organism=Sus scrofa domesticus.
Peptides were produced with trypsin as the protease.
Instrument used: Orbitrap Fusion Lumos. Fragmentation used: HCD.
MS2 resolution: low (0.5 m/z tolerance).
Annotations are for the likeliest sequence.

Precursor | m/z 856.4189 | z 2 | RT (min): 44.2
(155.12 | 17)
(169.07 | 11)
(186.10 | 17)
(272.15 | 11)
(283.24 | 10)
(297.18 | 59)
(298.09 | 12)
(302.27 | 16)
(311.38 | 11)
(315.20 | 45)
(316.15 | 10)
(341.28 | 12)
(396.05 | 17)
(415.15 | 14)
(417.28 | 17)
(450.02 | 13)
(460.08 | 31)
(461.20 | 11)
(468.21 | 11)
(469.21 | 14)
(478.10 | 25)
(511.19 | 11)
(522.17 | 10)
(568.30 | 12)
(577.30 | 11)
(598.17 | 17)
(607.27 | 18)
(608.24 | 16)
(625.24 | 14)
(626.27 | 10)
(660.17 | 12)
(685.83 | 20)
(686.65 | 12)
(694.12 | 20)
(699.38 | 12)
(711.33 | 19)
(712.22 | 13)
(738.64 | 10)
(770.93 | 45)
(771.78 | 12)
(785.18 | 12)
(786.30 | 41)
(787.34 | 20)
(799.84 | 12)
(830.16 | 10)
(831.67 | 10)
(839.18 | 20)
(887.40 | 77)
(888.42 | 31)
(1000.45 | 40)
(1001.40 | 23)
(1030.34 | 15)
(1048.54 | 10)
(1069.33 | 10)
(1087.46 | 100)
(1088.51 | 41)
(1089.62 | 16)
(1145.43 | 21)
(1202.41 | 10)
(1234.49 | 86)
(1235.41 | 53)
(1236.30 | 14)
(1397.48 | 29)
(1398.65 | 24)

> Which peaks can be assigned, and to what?
1087.46 (y10), 1234.49 (y11), 887.40 (y8), 297.18 (b3-H2O), 1235.41 (y11 isotope), 315.20 (b3), 786.30 (y7), 1088.51 (y10 isotope), 1000.45 (y9), 888.42 (y8 isotope), 460.08 (b4-H2O), 1397.48 (y12), 478.10 (b4), 1398.65 (y12 isotope), 1001.40 (y9 isotope), 694.12 (b6-H2O), 787.34 (y7 isotope), 598.17 (y5), 155.12 (y1), 469.21 (y4), 625.24 (b5), 450.02 (a4), 712.22 (b6), 341.28 (y3), 699.38 (y6 or y12²⁺), 461.20 (b4-H2O isotope)

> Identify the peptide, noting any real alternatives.
EGQYFSLTSTEQSVK[Label:13C(6)15N(2)]
Reliability: 0.99

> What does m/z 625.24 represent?
The peak at m/z 625.24 belongs to b5, i.e. the first 5 residues (EGQYF), charge 1+.

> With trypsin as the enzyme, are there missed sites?
None were missed.